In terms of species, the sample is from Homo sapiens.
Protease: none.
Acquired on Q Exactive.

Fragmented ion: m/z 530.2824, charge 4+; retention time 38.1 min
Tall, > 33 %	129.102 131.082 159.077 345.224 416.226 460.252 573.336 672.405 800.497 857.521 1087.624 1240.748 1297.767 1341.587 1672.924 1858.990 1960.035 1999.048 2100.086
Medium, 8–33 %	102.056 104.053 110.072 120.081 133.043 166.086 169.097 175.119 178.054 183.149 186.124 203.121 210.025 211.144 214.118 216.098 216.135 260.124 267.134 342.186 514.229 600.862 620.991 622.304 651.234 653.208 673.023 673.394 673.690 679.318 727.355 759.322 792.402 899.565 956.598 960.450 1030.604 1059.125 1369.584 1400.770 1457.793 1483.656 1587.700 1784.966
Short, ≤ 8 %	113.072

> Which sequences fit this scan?
TGTGESKC(cam)PLMVKVLDAVRG
Conf.: near certain
Not ruled out: nothing close

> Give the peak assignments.
102.056 → imm(E)
104.053 → imm(M)
131.082 → a2
133.043 → imm(C(cam))
159.077 → b2
183.149 → int. PL-CO
211.144 → int. PL
216.098 → int. GTG
216.135 → int. SK
260.124 → b3
342.186 → int. PLM
600.862 → y11 2+
673.023 → y19 3+
857.521 → y8
956.598 → y9
1087.624 → y10
1297.767 → y12
1457.793 → y13
1672.924 → y15
1858.990 → y17
1960.035 → y18
1999.048 → y19-H2O

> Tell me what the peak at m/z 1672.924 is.
m/z 1672.924, ion y15, the last 15 residues (SKCPLMVKVLDAVRG), charge 1+.